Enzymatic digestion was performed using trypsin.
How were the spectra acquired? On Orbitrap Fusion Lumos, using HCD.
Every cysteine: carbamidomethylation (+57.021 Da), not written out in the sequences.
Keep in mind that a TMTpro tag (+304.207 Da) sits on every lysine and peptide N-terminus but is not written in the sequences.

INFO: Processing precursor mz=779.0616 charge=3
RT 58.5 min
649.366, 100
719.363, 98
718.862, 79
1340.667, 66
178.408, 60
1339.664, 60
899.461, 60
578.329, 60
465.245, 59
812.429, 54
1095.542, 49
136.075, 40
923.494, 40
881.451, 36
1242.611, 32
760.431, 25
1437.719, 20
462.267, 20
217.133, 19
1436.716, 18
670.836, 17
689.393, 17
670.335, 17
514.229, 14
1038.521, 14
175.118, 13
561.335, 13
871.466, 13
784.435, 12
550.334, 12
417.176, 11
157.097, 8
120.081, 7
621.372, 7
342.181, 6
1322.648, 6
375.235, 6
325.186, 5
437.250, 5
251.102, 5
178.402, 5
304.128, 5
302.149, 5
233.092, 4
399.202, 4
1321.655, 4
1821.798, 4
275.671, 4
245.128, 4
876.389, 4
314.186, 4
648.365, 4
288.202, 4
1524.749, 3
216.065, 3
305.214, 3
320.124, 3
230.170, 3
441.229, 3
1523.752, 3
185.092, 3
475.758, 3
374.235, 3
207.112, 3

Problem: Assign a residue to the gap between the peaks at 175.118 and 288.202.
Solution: The residue mass of leucine or isoleucine (L/I) is 113.084, which matches the gap of 113.084.

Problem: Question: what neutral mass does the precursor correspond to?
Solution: A neutral mass of 2334.163 Da follows from (m/z − 1.00728) × 3.

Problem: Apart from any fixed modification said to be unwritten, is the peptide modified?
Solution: Modifications to report: none.

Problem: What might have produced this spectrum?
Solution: {"CIAYSPPFGDYAQVSSLR": "99%"}

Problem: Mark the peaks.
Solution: 649.366 = b3; 719.363 = y13++ iso1; 718.862 = y13++; 1340.667 = y12 iso1; 1339.664 = y12; 899.461 = b5; 578.329 = b2; 465.245 = b1; 812.429 = b4; 1095.542 = y10; 136.075 = imm(Y); 923.494 = y8; 881.451 = b5-H2O; 1242.611 = y11; 760.431 = y7; 1437.719 = y13 iso1; 462.267 = y4; 217.133 = internal PF-CO; 1436.716 = y13; 670.836 = y12++ iso1; 689.393 = y6; 670.335 = y12++; 514.229 = internal PPFGD; 1038.521 = y9; 175.118 = y1; 561.335 = y5; 871.466 = a5; 784.435 = a4; 550.334 = a2; 417.176 = internal PFGD; 157.097 = internal SP-CO; 120.081 = imm(F); 621.372 = a3; 342.181 = internal PPF; 1322.648 = y12-NH3; 375.235 = y3; 437.250 = a1; 251.102 = internal YS; 302.149 = internal PFG; 233.092 = internal YS-H2O; 399.202 = internal PPFG; 1321.655 = y12-H2O; 245.128 = internal PF; 288.202 = y2; 1524.749 = y14 iso1; 305.214 = intact tag; 320.124 = internal FGD; 1523.752 = y14; 185.092 = internal SP

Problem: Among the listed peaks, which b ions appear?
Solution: b1, b2, b3, b4 and b5.

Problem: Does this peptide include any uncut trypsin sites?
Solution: No, none.

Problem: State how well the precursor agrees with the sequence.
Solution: Referenced to the computed m/z of 779.0619, the error is -0.4 ppm.